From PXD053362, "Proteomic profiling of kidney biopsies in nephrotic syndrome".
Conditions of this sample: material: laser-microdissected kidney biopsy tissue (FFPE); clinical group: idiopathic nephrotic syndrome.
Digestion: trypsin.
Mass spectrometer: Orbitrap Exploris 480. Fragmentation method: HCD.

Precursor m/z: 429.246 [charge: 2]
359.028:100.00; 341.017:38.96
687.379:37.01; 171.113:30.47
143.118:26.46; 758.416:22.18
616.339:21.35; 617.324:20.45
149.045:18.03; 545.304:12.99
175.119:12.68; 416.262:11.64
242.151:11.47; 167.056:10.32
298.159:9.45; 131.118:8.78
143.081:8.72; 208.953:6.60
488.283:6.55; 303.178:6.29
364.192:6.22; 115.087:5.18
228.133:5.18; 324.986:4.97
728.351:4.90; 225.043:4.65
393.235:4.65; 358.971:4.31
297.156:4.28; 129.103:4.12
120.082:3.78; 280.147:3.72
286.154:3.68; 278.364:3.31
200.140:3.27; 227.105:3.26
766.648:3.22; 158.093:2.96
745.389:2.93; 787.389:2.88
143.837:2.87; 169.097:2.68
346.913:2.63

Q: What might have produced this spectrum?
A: VAAAELGAR
Probability: 0.99

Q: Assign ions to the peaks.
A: y1 (175.119), y3 (303.178), y4 (416.262), y5 (545.304), y6 (616.339), y7 (687.379), y8 (758.416), b2 (171.113), b3 (242.151), y1-NH3 (158.093), y3-NH3 (286.154), a2 (143.118)

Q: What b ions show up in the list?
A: b2 and b3.

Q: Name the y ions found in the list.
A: y1, y3, y4, y5, y6, y7 and y8.